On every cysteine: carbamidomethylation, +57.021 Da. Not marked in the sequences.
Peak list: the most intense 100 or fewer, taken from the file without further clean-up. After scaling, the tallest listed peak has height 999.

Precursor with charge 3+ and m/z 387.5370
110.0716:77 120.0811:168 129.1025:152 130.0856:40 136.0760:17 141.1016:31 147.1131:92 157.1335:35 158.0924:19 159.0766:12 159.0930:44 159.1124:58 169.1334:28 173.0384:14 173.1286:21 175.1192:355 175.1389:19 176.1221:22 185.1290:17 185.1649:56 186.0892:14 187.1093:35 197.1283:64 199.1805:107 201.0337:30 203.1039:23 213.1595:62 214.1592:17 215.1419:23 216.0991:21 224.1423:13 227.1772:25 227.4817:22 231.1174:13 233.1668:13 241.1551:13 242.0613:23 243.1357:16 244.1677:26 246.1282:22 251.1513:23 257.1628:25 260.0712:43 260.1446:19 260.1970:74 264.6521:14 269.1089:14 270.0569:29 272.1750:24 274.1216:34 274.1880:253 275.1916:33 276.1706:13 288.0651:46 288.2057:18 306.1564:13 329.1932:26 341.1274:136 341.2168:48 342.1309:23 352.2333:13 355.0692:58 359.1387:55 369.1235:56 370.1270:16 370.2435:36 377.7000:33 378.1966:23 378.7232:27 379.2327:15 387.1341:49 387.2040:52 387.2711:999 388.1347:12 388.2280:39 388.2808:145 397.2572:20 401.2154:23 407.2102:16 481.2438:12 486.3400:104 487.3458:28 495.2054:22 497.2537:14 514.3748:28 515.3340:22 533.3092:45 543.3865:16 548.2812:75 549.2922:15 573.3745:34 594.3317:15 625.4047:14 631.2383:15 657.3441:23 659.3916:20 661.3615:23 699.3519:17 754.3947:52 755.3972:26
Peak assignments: 110.0716 immonium H, 120.0811 immonium F, 129.1025 y1-18, 130.0856 y1-17, 147.1131 y1, 260.1970 y2, 264.6521 y4^2+, 276.1706 b2, 377.7000 y6^2+, 397.2572 y3, 407.2102 b3, 657.3441 y5, 754.3947 y6, 755.3972 y6 13C
Suggested sequence: FKMPEMHLK
Probability: 0.99
Alternative assignments: none
Mods: none
Calculated mass: 1159.5882 Da
Precursor mass error: +0.8 ppm
Protein's organism: Bos taurus
Measured neutral mass: 1159.589 Da
Residues whose order the peaks leave open: F1-K2

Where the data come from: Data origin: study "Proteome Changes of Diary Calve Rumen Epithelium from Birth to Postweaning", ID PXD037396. The sample is from Bos taurus. The sample: strain: Holstein; material: rumen epithelium. The peptides result from digestion with trypsin. Recorded with HCD fragmentation (instrument: Q Exactive HF).